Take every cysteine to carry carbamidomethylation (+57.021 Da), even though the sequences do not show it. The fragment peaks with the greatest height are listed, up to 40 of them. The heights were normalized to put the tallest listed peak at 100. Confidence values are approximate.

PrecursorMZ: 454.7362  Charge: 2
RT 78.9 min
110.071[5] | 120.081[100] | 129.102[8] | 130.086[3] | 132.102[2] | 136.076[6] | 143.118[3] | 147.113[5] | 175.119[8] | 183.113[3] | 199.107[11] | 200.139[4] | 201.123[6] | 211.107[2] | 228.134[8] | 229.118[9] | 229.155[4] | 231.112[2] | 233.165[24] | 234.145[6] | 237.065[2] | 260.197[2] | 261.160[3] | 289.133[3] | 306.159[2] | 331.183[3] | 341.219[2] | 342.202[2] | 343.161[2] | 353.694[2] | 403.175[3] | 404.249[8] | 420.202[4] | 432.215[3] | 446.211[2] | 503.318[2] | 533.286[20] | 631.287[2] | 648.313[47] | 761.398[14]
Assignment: FLDLNMR
Assignment confidence: 99%
Calculated mass: 907.4586 Da
Error: -0.8 ppm
Explained intensity: 75%
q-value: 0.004
Taxon: Bos taurus
Residues the ladder does not order: none
Assignments: imm. F 120.081; y1 175.119; internal LN-28 200.139; internal LD-28 201.123; internal LN 228.134; internal LD 229.118; a2 233.165; b2 261.160; y2-17 289.133; y2 306.159; internal LDL 342.202; internal DLN 343.161; y3-17 403.175; y3 420.202; y4 533.286; y5-17 631.287; y5 648.313; y6 761.398

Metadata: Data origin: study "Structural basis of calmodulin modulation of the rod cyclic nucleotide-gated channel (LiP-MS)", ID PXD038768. The sample under study is from Bos taurus. Recorded for this sample: material: rod outer segment membranes. Digested with trypsin. Fragmentation was carried out by HCD, with Orbitrap Exploris 480 as the instrument.